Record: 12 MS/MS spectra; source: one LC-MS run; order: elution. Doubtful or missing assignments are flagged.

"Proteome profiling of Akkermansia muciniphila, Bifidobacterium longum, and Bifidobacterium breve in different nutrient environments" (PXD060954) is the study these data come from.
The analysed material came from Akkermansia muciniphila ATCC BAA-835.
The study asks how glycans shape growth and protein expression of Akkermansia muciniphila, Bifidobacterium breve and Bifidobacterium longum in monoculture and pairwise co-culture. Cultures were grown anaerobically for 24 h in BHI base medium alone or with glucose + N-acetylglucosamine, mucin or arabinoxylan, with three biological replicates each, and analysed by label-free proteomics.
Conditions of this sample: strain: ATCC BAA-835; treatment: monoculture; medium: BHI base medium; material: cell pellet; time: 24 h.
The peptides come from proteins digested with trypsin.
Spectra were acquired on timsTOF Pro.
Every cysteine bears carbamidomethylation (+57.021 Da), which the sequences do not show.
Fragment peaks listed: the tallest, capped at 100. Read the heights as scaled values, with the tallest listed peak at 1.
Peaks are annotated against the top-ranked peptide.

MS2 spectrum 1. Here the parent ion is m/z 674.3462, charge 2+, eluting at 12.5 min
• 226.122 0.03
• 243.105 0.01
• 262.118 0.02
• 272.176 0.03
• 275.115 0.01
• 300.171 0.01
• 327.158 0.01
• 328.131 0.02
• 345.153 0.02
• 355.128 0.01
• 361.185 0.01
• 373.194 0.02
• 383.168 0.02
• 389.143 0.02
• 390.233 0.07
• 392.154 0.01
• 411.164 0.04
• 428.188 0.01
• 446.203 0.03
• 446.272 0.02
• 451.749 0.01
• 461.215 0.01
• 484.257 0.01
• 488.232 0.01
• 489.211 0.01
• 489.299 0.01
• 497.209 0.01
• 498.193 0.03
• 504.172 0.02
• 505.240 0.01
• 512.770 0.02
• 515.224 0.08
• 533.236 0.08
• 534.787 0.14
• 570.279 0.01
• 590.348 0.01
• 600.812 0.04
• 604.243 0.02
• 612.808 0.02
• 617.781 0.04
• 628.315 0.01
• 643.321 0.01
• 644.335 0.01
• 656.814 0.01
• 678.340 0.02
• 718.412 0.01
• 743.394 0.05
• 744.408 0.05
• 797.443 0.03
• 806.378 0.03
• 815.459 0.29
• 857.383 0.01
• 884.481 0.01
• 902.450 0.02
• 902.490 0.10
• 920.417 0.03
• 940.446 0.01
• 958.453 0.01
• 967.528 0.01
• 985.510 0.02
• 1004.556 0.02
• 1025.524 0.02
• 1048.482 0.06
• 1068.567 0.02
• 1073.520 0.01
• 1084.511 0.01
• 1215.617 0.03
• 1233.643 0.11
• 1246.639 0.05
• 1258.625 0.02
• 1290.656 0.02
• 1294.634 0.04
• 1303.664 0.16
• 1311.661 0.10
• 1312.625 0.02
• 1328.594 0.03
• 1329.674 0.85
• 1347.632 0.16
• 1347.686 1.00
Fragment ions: 390.233 (y4); 489.299 (y5); 590.348 (y6); 718.412 (y7); 815.459 (y8); 902.490 (y9); 451.749 (y9^2); 1233.643 (y12); 1290.656 (y13); 262.118 (b3); 446.203 (b5); 533.236 (b6); 958.453 (b10); 797.443 (y8-18); 884.481 (y9-18); 967.528 (y10-18); 484.257 (y10-18^2); 1068.567 (y11-18); 534.787 (y11-18^2); 1215.617 (y12-18); 345.153 (b4-18); 428.188 (b5-18); 515.224 (b6-18); 940.446 (b10-18); 1084.511 (b12-18); 505.240 (a6); 1347.686 (precursor)
Match: GGFTT[Dehydrated]SPQTVSGVK, moderate, 65%; alternatively GGFT[Dehydrated]TSPQTVSGVK, very weak, 25%

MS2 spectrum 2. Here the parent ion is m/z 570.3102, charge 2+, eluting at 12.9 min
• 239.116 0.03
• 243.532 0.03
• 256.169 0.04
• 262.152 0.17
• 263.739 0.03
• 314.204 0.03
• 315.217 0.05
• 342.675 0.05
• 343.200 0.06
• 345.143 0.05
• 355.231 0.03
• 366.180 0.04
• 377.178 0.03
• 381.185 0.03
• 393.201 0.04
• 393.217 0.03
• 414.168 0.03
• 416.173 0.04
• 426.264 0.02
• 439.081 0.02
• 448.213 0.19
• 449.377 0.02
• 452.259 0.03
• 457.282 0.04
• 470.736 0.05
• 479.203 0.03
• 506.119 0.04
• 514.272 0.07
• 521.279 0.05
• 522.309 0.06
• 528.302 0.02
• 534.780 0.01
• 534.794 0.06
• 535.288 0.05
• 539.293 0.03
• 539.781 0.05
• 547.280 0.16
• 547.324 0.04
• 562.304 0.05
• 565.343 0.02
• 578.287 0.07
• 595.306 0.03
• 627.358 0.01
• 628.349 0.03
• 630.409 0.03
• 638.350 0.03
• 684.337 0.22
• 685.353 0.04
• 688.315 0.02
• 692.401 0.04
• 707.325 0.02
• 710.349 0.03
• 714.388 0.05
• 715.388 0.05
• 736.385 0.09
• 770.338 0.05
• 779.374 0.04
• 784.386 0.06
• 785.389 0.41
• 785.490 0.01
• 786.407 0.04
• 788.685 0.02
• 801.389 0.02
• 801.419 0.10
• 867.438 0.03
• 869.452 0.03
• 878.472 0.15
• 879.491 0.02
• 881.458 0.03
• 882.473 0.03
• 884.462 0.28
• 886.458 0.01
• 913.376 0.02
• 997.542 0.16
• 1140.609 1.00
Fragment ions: 262.152 (y2); 377.178 (y3); 448.213 (y4); 547.280 (y5); 684.337 (y6); 342.675 (y6^2); 785.389 (y7); 393.201 (y7^2); 884.462 (y8); 997.542 (y9); 534.794 (y10^2); 256.169 (b3); 355.231 (b4); 692.401 (b7); 878.472 (b9); 867.438 (y8-17)
Match: AAIVTHVADSR, very strong, 99%

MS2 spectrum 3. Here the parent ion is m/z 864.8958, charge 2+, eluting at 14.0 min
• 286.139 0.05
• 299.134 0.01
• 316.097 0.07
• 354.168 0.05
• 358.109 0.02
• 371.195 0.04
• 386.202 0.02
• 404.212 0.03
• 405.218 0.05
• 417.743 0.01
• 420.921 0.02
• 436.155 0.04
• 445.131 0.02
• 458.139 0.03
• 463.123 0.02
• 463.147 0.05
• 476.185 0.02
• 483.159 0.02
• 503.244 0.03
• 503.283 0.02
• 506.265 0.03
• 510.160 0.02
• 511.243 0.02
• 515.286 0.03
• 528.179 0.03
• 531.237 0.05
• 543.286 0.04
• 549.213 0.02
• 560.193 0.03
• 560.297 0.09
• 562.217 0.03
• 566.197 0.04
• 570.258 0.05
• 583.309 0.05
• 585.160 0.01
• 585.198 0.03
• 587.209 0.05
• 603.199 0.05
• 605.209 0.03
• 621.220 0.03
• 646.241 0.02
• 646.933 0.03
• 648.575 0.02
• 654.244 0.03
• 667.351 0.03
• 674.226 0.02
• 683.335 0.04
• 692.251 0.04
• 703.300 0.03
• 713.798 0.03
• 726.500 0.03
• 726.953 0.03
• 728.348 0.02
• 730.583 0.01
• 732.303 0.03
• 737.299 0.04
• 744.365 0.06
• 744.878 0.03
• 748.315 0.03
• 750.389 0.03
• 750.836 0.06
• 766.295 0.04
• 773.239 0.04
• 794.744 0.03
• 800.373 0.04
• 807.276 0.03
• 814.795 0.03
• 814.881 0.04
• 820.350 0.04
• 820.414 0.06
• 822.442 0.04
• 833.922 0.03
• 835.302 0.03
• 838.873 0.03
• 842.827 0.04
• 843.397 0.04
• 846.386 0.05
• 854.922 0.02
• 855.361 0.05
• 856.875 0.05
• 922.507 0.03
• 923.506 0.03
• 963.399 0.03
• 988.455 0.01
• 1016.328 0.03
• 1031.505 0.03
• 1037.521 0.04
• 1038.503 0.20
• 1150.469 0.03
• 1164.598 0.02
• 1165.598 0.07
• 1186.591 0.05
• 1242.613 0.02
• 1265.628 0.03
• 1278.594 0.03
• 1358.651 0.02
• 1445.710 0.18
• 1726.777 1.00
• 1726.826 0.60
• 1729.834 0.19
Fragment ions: 404.212 (y3); 503.283 (y4); 560.297 (y5); 822.442 (y7); 1164.598 (y11); 1265.628 (y12); 463.147 (b4); 621.220 (b6); 692.251 (b7); 807.276 (b8); 386.202 (y3-18); 543.286 (y5-17); 358.109 (b3-18); 445.131 (b4-18); 603.199 (b6-18); 1150.469 (b11-18); 1165.598 (y11 iso1)
Match: EMDSTGADVVYGVQEK with an M+1 precursor, strong, 85%

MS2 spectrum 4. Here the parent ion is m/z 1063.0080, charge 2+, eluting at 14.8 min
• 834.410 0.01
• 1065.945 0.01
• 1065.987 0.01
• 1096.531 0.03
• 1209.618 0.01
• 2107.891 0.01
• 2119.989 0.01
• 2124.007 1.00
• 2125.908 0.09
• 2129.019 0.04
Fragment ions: 1096.531 (y10); 1209.618 (y11); 834.410 (y15^2); 2124.007 (precursor)
Match: DNVQACNILPDGTSEHVVR with an M+1 precursor, weak, 60%

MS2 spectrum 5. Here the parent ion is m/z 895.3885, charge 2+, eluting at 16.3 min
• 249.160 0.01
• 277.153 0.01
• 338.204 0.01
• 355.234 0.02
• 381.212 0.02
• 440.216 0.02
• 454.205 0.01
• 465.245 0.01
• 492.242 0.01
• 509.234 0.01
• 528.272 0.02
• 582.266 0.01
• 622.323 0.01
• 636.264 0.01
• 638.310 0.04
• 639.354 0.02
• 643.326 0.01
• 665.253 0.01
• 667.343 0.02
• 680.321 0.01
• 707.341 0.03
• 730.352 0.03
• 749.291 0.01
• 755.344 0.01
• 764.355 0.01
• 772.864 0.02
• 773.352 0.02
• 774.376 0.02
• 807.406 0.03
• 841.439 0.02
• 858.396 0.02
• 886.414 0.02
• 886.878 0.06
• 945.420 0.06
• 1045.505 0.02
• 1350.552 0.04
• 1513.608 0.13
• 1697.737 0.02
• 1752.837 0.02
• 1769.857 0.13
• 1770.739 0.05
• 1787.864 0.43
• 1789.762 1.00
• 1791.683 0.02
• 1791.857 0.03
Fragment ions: 454.205 (y3); 582.266 (y4); 1350.552 (y10); 1513.608 (y11); 277.153 (b2); 440.216 (b3); 667.343 (b5); 249.160 (a2); 886.878 (precursor-17^2); 1789.762 (precursor)
Match: YIYNICDHEQCFK, moderate, 70%

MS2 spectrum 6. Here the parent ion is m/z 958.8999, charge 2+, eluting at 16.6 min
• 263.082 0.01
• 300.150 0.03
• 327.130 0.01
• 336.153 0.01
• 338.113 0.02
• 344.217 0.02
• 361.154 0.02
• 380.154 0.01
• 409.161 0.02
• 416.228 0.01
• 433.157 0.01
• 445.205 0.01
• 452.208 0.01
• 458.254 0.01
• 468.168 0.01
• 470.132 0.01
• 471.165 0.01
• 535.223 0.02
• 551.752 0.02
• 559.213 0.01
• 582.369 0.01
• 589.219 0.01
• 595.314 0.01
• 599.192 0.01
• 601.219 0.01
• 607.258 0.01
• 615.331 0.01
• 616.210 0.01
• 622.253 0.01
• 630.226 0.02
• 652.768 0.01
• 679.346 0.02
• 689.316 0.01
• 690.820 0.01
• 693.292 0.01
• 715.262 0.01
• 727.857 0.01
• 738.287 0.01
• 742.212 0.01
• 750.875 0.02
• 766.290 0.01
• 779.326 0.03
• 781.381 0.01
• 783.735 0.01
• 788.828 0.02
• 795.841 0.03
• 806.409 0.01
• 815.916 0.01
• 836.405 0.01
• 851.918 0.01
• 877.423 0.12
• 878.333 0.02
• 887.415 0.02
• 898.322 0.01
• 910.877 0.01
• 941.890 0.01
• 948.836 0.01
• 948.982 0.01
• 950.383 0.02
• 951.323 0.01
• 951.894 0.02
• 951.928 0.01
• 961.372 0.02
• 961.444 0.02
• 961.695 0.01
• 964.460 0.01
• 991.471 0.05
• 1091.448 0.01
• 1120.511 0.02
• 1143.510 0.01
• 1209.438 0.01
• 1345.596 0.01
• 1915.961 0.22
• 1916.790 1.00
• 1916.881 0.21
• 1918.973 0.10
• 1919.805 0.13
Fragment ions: 877.423 (y8); 991.471 (y9); 1120.511 (y10); 795.841 (y13^2); 327.130 (b2); 551.752 (y10-18^2); 950.383 (precursor-17^2); 1916.790 (precursor)
Match: YYCFYENPGEHNAPR, weak, 60%

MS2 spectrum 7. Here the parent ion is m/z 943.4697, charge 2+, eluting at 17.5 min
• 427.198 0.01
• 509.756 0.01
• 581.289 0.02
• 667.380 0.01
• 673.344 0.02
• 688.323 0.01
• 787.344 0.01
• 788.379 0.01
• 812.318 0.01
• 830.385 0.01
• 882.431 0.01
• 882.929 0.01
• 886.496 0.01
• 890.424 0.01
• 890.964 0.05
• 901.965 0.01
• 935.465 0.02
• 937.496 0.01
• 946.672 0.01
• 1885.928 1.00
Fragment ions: 581.289 (y5); 667.380 (b6); 1885.928 (precursor)
Match: KLAPQEYVDNFYGDVK, weak, 60%

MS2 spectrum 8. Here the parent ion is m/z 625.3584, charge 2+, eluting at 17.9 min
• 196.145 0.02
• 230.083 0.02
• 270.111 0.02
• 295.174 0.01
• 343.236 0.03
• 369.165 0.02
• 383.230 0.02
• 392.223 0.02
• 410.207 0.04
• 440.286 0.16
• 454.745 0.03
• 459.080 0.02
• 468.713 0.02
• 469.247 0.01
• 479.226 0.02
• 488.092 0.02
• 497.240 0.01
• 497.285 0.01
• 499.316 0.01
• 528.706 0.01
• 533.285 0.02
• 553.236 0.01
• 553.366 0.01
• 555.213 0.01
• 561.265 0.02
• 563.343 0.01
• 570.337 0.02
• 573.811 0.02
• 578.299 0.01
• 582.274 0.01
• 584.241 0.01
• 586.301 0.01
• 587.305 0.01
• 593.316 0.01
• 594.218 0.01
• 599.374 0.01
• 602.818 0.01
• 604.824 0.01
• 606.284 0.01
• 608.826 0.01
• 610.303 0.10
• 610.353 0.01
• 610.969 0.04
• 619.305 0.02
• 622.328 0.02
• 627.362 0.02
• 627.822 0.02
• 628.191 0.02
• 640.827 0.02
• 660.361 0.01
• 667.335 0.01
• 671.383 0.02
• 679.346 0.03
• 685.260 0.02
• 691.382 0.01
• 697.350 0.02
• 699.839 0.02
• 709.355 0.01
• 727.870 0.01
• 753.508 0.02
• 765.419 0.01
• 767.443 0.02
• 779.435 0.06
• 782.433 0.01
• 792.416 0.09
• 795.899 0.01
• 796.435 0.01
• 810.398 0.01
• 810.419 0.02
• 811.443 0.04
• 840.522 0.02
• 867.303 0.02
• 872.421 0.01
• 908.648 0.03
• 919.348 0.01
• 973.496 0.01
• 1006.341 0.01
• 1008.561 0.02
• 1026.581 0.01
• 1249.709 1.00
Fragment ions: no ion series assigned
Match: none found

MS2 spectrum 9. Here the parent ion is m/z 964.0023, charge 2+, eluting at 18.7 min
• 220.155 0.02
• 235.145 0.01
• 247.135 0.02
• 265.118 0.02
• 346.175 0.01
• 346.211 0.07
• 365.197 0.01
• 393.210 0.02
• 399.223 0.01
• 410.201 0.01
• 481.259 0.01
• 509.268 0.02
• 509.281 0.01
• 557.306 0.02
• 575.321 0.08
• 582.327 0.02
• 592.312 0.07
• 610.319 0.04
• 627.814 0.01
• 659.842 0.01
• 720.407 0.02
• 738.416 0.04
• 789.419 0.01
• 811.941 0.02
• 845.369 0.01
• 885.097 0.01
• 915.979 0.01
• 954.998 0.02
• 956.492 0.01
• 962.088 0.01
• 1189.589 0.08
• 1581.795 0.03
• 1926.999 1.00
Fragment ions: 575.321 (y5); 1189.589 (y11); 1581.795 (y14); 346.211 (b3); 610.319 (b5); 738.416 (b6); 557.306 (y5-18); 592.312 (b5-18); 720.407 (b6-18); 582.327 (a5); 954.998 (precursor-18^2); 1926.999 (precursor); 393.210 (int YTK); 399.223 (int TPTV)
Match: VFVYTKPGMDITPTVMK, strong, 90%

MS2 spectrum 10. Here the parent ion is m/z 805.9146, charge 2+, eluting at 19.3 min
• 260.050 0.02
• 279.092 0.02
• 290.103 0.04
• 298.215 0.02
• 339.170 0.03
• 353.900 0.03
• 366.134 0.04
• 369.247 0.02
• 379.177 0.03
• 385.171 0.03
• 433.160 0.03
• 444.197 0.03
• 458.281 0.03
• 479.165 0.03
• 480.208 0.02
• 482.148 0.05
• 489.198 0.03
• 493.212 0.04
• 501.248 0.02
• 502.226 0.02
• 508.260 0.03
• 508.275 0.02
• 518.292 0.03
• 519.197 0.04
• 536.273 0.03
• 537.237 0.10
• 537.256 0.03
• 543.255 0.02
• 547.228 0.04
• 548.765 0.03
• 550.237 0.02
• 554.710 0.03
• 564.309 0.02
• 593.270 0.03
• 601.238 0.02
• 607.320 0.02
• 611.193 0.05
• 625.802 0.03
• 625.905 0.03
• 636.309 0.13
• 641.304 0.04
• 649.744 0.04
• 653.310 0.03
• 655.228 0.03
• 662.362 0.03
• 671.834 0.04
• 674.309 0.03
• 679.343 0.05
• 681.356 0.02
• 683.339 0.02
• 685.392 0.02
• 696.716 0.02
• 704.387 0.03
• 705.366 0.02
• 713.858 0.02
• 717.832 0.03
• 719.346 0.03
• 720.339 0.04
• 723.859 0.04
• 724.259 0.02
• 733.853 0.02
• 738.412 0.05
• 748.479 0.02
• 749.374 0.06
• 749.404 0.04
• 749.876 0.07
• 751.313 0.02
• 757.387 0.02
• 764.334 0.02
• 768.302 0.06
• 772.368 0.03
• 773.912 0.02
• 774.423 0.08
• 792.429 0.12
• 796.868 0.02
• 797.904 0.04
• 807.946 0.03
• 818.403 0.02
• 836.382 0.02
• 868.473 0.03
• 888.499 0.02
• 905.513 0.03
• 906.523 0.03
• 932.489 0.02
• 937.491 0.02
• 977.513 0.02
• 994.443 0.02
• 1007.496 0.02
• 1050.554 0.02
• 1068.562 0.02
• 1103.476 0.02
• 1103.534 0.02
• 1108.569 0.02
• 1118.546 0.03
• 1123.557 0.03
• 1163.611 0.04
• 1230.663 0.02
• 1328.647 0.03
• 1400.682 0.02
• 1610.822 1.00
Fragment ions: 564.309 (y5); 679.343 (y6); 792.429 (y7); 905.513 (y8); 1068.562 (y9); 1400.682 (y12); 749.374 (y13^2); 543.255 (b5); 932.489 (b8); 888.499 (y8-17); 773.912 (precursor-64^2); 1610.822 (precursor); 749.876 (y13^2 iso1); 906.523 (y8 iso1)
Match: LPNM[Oxidation]AYIIN[Deamidated]GVNFK, weak, 50%; alternatively LPNM[Oxidation]AYIINGVN[Deamidated]FK, very weak, 5%

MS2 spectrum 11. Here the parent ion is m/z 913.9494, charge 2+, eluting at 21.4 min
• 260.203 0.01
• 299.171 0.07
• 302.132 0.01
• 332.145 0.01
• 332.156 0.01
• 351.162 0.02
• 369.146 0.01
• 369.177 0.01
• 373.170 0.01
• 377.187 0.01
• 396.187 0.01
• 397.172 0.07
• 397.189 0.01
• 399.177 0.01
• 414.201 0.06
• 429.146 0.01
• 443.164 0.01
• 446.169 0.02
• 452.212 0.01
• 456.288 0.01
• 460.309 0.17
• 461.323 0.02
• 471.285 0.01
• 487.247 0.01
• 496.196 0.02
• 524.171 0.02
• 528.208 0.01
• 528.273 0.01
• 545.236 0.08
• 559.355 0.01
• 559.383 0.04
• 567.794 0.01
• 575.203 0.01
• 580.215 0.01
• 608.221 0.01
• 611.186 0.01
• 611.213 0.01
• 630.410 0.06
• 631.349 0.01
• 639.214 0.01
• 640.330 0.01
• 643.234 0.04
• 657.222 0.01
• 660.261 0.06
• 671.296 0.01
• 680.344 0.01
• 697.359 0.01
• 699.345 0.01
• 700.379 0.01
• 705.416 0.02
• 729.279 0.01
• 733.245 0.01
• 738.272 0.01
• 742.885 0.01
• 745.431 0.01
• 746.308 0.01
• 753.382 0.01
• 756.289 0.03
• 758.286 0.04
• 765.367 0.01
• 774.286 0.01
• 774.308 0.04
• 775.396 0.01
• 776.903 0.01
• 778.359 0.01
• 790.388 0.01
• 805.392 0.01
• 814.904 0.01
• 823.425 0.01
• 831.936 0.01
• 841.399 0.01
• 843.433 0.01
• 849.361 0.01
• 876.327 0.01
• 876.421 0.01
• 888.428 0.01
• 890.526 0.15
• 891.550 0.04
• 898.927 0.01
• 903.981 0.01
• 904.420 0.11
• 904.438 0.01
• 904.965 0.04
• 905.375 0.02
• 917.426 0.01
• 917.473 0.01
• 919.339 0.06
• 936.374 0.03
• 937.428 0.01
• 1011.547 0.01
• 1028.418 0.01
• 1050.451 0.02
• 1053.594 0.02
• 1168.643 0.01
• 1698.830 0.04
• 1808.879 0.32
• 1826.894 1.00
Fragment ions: 460.309 (y4); 559.383 (y5); 630.410 (y6); 890.526 (y8); 1053.594 (y9); 1698.830 (y15); 299.171 (b3); 414.201 (b4); 545.236 (b5); 660.261 (b6); 774.308 (b7); 805.392 (y14-18^2); 841.399 (y15-17^2); 396.187 (b4-18); 397.172 (b4-17); 528.208 (b5-17); 643.234 (b6-17); 756.289 (b7-18); 919.339 (b8-18); 746.308 (a7); 1826.894 (precursor); 332.156 (int PYA)
Match: QAVDMN[Deamidated]NYPYAVSLLK, very strong, 98%

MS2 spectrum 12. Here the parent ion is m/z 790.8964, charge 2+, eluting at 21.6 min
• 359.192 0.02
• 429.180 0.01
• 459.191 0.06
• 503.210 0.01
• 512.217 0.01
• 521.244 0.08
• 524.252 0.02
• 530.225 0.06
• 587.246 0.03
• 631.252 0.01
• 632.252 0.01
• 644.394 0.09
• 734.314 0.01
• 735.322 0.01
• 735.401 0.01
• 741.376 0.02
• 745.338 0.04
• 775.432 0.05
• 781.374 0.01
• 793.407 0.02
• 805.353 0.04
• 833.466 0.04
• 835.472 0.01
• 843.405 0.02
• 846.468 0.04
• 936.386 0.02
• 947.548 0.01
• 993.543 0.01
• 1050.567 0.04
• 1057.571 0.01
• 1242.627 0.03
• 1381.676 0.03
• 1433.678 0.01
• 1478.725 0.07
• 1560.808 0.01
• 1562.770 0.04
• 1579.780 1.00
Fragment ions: 644.394 (y6); 775.432 (y7); 846.468 (y8); 993.543 (y9); 1050.567 (y10); 1381.676 (y13); 1478.725 (y14); 459.191 (b4); 530.225 (b5); 587.246 (b6); 734.314 (b7); 805.353 (b8); 936.386 (b9); 1433.678 (b14); 512.217 (b5-18); 781.374 (precursor-18^2); 1579.780 (precursor); 429.180 (int PMEA); 735.322 (b7 iso1)
Match: TPMEAGFAMPSSLIK with an M+1 precursor, very strong, 99%